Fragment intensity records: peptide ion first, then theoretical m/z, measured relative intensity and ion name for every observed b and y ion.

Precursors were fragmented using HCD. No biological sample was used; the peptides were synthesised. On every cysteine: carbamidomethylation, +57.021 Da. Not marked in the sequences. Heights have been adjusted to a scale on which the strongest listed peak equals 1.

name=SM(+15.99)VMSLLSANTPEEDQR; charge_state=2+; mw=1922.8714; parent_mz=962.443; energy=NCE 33
|mass/charge|relative abundance|Annotation|
|:-:|:-:|:-:|
|175.119|0.629|y1|
|235.075|0.950|b2|
|303.178|1.000|y2|
|334.143|0.851|b3|
|418.204|0.163|y3|
|773.342|0.611|y6|
|874.390|0.185|y7|
|988.433|0.338|y8|
|1059.470|0.336|y9|
|1146.502|0.855|y10|
|1259.586|0.400|y11|
|1372.670|0.182|y12|
|1459.702|0.226|y13|

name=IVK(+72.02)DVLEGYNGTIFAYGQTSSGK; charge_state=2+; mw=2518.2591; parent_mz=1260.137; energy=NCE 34
|mass/charge|relative abundance|Annotation|
|:-:|:-:|:-:|
|147.113|0.100|y1|
|204.134|0.145|y2|
|213.160|0.189|b2|
|291.166|0.324|y3|
|378.198|0.378|y4|
|413.276|0.470|b3|
|479.246|0.535|y5|
|528.303|0.856|b4|
|607.305|0.126|y6|
|627.371|0.297|b5|
|664.326|1.000|y7|
|827.389|0.860|y8|
|898.427|0.565|y9|
|1045.495|0.625|y10|
|1158.573|0.232|b21++|
|1158.579|0.232|y11|
|1316.648|0.240|y13|

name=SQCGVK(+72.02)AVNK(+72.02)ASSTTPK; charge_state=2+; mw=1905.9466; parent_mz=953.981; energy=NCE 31
|mass/charge|relative abundance|Annotation|
|:-:|:-:|:-:|
|147.113|0.296|y1|
|216.098|0.674|b2|
|244.166|0.397|y2|
|345.213|0.280|y3|
|376.129|0.062|b3|
|433.150|0.129|b4|
|446.261|0.121|y4|
|533.293|0.099|y5|
|620.325|0.244|y6|
|687.838|0.041|b12++|
|691.362|0.130|y7|
|891.478|0.432|y8|
|1005.521|0.359|y9|
|1104.589|0.349|y10|
|1175.627|1.000|y11|
|1375.743|0.961|y12|
|1474.811|0.038|y13|
|1531.833|0.279|y14|

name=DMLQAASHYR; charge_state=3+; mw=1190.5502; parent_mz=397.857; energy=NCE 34
|mass/charge|relative abundance|Annotation|
|:-:|:-:|:-:|
|175.119|1.000|y1|
|238.124|0.108|y3++|
|247.075|0.157|b2|
|281.640|0.157|y4++|
|317.159|0.071|y5++|
|338.182|0.302|y2|
|352.677|0.056|y6++|
|475.241|0.200|y3|
|562.273|0.373|y4|
|633.310|0.458|y5|
|704.347|0.849|y6|
|832.406|0.133|y7|

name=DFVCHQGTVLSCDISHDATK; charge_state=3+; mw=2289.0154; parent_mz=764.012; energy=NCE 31
|mass/charge|relative abundance|Annotation|
|:-:|:-:|:-:|
|147.113|1.000|y1|
|248.160|0.084|y2|
|263.103|0.396|b2|
|362.171|0.231|b3|
|386.203|0.013|y7++|
|434.225|0.059|y4|
|443.717|0.084|y8++|
|473.198|0.036|b8++|
|523.732|0.132|y9++|
|567.248|0.256|y10++|
|571.283|0.140|y5|
|579.274|0.011|b10++|
|623.790|0.017|y11++|
|658.315|0.240|y6|
|659.261|0.030|b5|
|673.324|0.021|y12++|
|723.848|0.037|y13++|
|771.400|0.107|y7|
|787.319|0.135|b6|
|884.918|0.145|y16++|
|886.427|0.241|y8|
|945.388|0.045|b8|
|986.420|0.133|b17++|
|1044.457|0.228|b9|
|1046.457|0.214|y9|
|1133.489|0.359|y10|
|1157.541|0.074|b10|
|1246.573|0.066|y11|
|1503.711|0.015|y14|
|1632.714|0.045|b14|

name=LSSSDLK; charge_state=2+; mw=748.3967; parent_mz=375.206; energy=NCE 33
|mass/charge|relative abundance|Annotation|
|:-:|:-:|:-:|
|147.113|0.359|y1|
|201.123|1.000|b2|
|260.197|0.195|y2|
|375.224|0.060|y3|

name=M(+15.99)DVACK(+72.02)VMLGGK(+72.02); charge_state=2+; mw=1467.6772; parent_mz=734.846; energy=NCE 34
|mass/charge|relative abundance|Annotation|
|:-:|:-:|:-:|
|219.134|0.145|y1|
|263.070|1.000|b2|
|276.155|0.045|y2|
|333.177|0.285|y3|

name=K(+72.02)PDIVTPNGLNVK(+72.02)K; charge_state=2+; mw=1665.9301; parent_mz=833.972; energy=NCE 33
|mass/charge|relative abundance|Annotation|
|:-:|:-:|:-:|
|147.113|0.254|y1|
|298.176|0.342|b2|
|347.229|0.373|y2|
|413.203|0.825|b3|
|446.297|0.092|y3|
|526.287|0.611|b4|
|560.340|0.153|y4|
|625.356|0.327|b5|
|726.403|0.090|b6|
|730.446|0.072|y6|
|844.489|0.068|y7|
|941.541|1.000|y8|
|1042.589|0.569|y9|
|1141.658|0.401|y10|
|1254.742|0.088|y11|
|1369.769|0.152|y12|
|1466.821|0.117|y13|

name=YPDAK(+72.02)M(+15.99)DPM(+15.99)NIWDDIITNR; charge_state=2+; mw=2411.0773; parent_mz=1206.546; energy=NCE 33
|mass/charge|relative abundance|Annotation|
|:-:|:-:|:-:|
|175.119|0.982|y1|
|289.162|0.361|y2|
|376.150|0.422|b3|
|390.210|0.479|y3|
|731.405|0.376|y6|
|846.432|0.521|y7|
|909.366|0.434|b7|
|1032.511|1.000|y8|
|1503.726|0.445|y12|